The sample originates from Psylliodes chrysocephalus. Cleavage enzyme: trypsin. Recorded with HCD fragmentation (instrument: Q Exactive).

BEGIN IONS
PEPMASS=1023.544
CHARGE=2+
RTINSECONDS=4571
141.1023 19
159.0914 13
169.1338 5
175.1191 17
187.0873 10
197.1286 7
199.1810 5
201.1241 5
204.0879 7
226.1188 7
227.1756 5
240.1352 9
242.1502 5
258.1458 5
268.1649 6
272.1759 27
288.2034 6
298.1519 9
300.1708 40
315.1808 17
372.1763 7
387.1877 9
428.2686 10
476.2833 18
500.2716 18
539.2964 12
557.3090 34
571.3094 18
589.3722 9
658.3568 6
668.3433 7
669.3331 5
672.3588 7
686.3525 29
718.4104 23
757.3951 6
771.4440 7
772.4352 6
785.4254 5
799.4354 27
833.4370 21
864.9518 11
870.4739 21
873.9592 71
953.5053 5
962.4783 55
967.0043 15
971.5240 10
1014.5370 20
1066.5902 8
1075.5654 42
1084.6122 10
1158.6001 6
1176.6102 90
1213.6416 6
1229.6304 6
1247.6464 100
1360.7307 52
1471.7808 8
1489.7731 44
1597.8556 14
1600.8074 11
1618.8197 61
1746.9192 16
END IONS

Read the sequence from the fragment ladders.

The precursor is at m/z 1023.544, its charge is 2+, and its neutral mass is 2045.073 Da.

y ions: C-terminus first, starting mass water plus a proton (19.018):
y1 175.1191: +156.1013 = R
y2 288.2034: +113.0843 = L/I
y4 476.2833: +188.0799 = a gap that fits G + M, or S + T (order open)
y5 589.3722: +113.0889 = L/I
y6 718.4104: +129.0382 = E
y7 833.4370: +115.0266 = D
y8 962.4783: +129.0413 = E
y9 1075.5654: +113.0871 = L/I
y10 1176.6102: +101.0448 = T
y11 1247.6464: +71.0362 = A
y12 1360.7307: +113.0843 = L/I
y13 1489.7731: +129.0424 = E
y14 1618.8197: +129.0466 = E
y15 1746.9192: +128.0995 = K
How far from the last y ion to MH+? 299.16 = a gap that fits L/I + W (order open)

b series, N-terminal end first, starting from the mass of a proton (1.007):
b2 300.1708: +299.1635 = a gap that fits L/I + W (order open)
b3 428.2686: +128.0978 = K
b4 557.3090: +129.0404 = E
b5 686.3525: +129.0435 = E
b6 799.4354: +113.0829 = L/I
b7 870.4739: +71.0385 = A
b8 971.5240: +101.0501 = T
b9 1084.6122: +113.0882 = L/I
b10 1213.6416: +129.0294 = E

Partial sequence: <299.1635>KEELATLEDEL<188.0799>LR. Leu and Ile weigh the same, so both are written L.

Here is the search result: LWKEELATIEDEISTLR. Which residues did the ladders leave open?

The gap of 299.1635 is LW, calculated 299.163.
The gap of 188.0799 is ST, calculated 188.080.
Peptide mass: 2045.068 Da (calculated).

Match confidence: almost certain
Identified fragments:
159.09: imm(W)
175.12: y1
201.12: IS internal
240.14: KE-18 internal
258.15: KE internal
272.18: a2
288.20: y2
300.17: b2
315.18: WK internal
372.18: EEL internal
387.19: KEE internal
428.27: b3
476.28: y4
500.27: KEEL internal
539.30: b4-18
557.31: b4
589.37: y5
658.36: a5
668.34: b5-18
669.33: b5-17
672.36: y12-17^2+
686.35: b5
718.41: y6
771.44: a6
799.44: b6
833.44: y7
864.95: y15-18^2+
870.47: b7
873.96: y15^2+
953.51: b8-18
962.48: y8
967.00: y16^2+
971.52: b8
1014.54: precursor-18^2+
1066.59: b9-18
1075.57: y9
1084.61: b9
1158.60: y10-18
1176.61: y10
1213.64: b10
1229.63: y11-18
1247.65: y11
1360.73: y12
1471.78: y13-18
1489.77: y13
1600.81: y14-18
1618.82: y14
1746.92: y15